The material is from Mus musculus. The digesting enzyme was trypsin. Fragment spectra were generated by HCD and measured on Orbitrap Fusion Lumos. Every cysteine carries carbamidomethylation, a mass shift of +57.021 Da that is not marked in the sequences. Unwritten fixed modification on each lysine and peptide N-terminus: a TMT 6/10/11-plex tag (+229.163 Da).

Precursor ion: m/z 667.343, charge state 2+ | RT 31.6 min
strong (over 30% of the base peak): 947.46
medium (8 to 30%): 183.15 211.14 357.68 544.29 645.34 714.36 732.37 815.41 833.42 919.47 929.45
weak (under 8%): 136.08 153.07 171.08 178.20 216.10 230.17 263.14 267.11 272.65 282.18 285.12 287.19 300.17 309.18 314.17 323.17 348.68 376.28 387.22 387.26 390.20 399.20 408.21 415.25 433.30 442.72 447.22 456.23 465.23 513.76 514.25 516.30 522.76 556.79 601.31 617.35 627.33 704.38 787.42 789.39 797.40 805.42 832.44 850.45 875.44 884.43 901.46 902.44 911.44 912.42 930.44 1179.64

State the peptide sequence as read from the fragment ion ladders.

The 2+ precursor at m/z 667.343 corresponds to a neutral mass of 1332.671 Da.

b ladder, starting at 1.007 for a proton, read from the N-terminus:
b1 287.19: +286.18 = G with the terminal +229.16
b2 415.25: +128.06 = Q
b3 544.29: +129.04 = E
b4 645.34: +101.05 = T
b5 732.37: +87.03 = S
b6 833.42: +101.05 = T
b7 947.46: +114.04 = N
Delta mass, final b ion to full peptide (MH+ minus water): 368.21 = an open gap

Sequence with mass gaps: GQETSTN<368.21>.

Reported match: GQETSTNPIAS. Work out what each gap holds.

368.21 Da is PIAS, whose residues add up to 368.206.
The peptide's calculated mass is 1332.672 Da.

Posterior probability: 0.99
Labelled peaks: b7 at 947.46 | internal PI-CO at 183.15 | b4 at 645.34 | b6 at 833.42 | b6-H2O at 815.41 | b3 at 544.29 | b5 at 732.37 | a7 at 919.47 | b7-H2O at 929.45 | b5-H2O at 714.36 | internal PI at 211.14 | b2 at 415.25 | a6 at 805.42 | b4-H2O at 627.33 | b7-NH3 at 930.44 | internal TN at 216.10 | internal PIA at 282.18 | a5 at 704.38 | a3 at 516.30 | a4 at 617.35 | whole tag at 230.17 | y4 at 387.22 | a2 at 387.26 | b1 at 287.19